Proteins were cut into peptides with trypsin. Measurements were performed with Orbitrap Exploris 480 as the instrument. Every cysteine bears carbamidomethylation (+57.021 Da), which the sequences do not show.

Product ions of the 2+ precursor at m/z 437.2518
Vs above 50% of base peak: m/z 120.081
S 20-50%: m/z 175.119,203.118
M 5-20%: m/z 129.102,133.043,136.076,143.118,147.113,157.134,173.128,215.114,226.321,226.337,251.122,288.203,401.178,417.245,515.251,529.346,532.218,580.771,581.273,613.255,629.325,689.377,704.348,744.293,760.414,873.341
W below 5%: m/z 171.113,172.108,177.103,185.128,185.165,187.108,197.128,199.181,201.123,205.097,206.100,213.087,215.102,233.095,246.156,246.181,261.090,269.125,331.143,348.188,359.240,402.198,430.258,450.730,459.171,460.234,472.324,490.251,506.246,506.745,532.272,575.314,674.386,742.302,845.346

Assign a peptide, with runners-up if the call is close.
1. LACGIIAR | secure

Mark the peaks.
m/z 133.043: immonium C(cam)
m/z 157.134: a2
m/z 175.119: y1
m/z 185.128: b2
m/z 246.156: y2
m/z 359.240: y3
m/z 472.324: y4
m/z 529.346: y5
m/z 689.377: y6
m/z 760.414: y7

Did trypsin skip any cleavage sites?
It has none.

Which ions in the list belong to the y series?
y1, y2, y3, y4, y5, y6 and y7.